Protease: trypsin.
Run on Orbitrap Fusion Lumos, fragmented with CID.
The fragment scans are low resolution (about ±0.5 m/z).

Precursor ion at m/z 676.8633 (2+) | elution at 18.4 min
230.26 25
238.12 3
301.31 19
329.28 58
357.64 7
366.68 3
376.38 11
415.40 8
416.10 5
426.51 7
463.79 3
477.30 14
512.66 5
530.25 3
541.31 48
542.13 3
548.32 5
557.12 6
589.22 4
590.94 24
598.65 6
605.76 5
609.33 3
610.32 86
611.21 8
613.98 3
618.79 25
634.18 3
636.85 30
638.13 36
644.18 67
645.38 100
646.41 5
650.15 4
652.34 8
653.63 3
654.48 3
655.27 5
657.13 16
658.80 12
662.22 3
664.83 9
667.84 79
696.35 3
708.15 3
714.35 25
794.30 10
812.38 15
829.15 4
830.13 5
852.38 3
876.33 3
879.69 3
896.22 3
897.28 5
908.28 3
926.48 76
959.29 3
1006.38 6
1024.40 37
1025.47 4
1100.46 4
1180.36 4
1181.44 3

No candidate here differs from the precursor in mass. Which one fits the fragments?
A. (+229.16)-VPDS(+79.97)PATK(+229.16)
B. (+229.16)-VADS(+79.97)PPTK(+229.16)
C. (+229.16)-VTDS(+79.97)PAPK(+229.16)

(A)
In terms of matched b and y ions, the counts are 13 for A, 6 for B and 4 for C.

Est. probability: 99%
Peak labels: 376.38 y1, 477.30 y2, 548.32 y3, 645.38 y4, 812.38 y5, 1024.40 y7, 329.28 b1, 541.31 b3, 708.15 b4, 876.33 b6, 530.25 y3-H2O, 714.35 y5-H3PO4, 794.30 y5-H2O, 415.40 y6-H3PO4++, 926.48 y7-H3PO4, 1006.38 y7-H2O, 463.79 y7-H3PO4++, 610.32 b4-H3PO4, 301.31 a1, 667.84 precursor-H2O++, 542.13 b3 13C, 611.21 b4-H3PO4 13C, 646.41 y4 13C, 1025.47 y7 13C